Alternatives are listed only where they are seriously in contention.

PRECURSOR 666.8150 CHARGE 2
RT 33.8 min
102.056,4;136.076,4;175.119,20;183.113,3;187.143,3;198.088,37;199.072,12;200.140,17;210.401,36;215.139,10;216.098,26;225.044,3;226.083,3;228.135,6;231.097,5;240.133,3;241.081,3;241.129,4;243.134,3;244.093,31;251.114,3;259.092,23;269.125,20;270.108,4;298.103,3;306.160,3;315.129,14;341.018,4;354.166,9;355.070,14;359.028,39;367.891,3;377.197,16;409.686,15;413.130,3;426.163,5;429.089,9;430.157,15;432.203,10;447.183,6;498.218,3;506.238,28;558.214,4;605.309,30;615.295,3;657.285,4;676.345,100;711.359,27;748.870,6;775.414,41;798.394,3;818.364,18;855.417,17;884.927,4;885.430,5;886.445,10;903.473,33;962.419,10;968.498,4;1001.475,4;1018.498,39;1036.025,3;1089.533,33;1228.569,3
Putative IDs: {"[Formyl]-NTADQVAVEAMR": 0.50, "NT[Formyl]ADQVAVEAMR": 0.40}
Observed mass: 1331.615 Da
Peak annotations under the best match:
- 102.056: immonium E
- 175.119: y1
- 200.140: int. QV-28
- 216.098: a2
- 226.083: b2-18
- 228.135: int. QV
- 244.093: b2
- 298.103: b3-17
- 306.160: y2
- 315.129: b3
- 377.197: y3
- 413.130: b4-17
- 430.157: b4
- 506.238: y4
- 558.214: b5
- 605.309: y5
- 657.285: b6
- 676.345: y6
- 775.414: y7
- 886.445: y8-17
- 903.473: y8
- 1001.475: y9-17
- 1018.498: y9
- 1089.533: y10

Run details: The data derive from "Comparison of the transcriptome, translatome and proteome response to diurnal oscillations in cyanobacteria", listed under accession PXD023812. Derived from Synechocystis sp. PCC 6803 substr. GT-I. Sample conditions: strain: PCC 6803 substrain GT-I; material: cells; medium: BG-11; setting: turbidostat photobioreactor, artificial day-night light regime, 7% CO2. Enzyme: trypsin. The fragmentation method was HCD, and the measurements were made on Q Exactive HF.